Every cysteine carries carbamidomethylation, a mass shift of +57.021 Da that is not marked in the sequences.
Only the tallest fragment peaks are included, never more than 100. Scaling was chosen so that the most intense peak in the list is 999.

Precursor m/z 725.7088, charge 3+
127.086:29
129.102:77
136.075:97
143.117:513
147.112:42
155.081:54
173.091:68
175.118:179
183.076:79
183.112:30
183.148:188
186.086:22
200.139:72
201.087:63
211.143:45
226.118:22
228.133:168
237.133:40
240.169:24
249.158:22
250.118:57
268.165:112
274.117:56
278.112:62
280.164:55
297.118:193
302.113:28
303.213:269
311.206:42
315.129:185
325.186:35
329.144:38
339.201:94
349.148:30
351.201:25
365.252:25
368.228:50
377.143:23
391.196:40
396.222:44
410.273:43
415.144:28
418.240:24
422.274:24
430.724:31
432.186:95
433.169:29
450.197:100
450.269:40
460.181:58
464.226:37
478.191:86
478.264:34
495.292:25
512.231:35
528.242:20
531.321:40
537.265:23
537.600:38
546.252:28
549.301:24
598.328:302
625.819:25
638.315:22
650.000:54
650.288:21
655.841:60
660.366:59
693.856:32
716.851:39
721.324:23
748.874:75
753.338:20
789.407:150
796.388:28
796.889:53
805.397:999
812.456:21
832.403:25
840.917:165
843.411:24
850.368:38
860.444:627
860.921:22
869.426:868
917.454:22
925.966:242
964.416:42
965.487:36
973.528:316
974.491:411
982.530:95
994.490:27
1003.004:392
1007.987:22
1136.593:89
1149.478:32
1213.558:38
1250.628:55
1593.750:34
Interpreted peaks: 175.118 [y1], 303.213 [y2], 418.240 [y3], 531.321 [y4], 660.366 [y5], 789.407 [y6], 860.444 [y7], 430.724 [y7 2+], 917.454 [y8], 974.491 [y9], 869.426 [y16 2+], 925.966 [y17 2+], 1003.004 [y19 2+], 228.133 [b2], 325.186 [b3], 693.856 [b14 2+], 843.411 [y7-NH3], 796.388 [y15-NH3 2+], 965.487 [y18-H2O 2+], 994.490 [y19-NH3 2+], 549.301 [b5-H2O], 143.117 [a1], 200.139 [a2], 127.086 [int. GP-CO], 155.081 [int. GP], 173.091 [int. AE-CO], 183.076 [int. AE-H2O], 183.148 [int. PL-CO], 186.086 [int. GGA], 201.087 [int. AE], 211.143 [int. PL], 268.165 [int. GPL], 315.129 [int. GGAE], 796.889 [y15-NH3 2+ M+1]
Best candidate: (ac)-KGPLESFETGLGGAEELDKR
Confidence: likely, 75%
Alternatives: K(ac)GPLESFETGLGGAEELDKR, unlikely, 10%

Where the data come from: Organism of origin: Homo sapiens. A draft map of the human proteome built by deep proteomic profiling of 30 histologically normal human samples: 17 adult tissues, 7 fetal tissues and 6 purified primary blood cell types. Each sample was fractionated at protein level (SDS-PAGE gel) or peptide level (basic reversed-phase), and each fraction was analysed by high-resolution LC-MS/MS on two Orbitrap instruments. Sample details: clinical group: histologically normal; time: fetal; material: testis; extract: basic reversed-phase peptide fractionation; method: basic reversed-phase fractionation, LTQ Orbitrap Elite; fraction: 08. The experiment used HCD for fragmentation.